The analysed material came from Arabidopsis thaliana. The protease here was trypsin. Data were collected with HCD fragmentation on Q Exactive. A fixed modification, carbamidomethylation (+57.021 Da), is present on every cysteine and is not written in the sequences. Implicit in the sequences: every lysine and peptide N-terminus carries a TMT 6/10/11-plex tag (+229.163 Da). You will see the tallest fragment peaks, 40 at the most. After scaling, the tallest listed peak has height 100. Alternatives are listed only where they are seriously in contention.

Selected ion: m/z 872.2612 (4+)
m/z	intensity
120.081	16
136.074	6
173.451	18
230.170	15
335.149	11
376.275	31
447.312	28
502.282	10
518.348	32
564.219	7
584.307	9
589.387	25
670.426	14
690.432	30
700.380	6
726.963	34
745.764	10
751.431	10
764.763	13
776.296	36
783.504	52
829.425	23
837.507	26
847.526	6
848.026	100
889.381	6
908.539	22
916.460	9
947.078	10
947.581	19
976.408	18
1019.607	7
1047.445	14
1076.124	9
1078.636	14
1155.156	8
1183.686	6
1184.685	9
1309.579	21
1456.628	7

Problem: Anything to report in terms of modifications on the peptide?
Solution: None.

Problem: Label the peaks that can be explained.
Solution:
y1+ +K: 376.28
y2+ +A: 447.31
y3+ +A: 518.35
y4+ +A: 589.39
y5+ +T: 690.43
y6+ +F: 837.51
y7+ +A: 908.54
y9+ +GL: 1078.64
b9++: 670.43
b10++ +L: 726.96
b11++ +I: 783.50
b12++ +E: 848.03
b14++ +PT: 947.08
b17++ +SGN: 1076.12
b19++ +TG: 1155.16
imm(F): 120.08
tag ion: 230.17
b14++ 13C: 947.58

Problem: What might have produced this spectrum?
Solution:
1. GLIKPGESVLIEPTSGNTGVGLAFTAAAK (99%)

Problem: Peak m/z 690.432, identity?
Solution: You are looking at y5+ at m/z 690.432, which corresponds to the last 5 residues (TAAAK), charge 1+.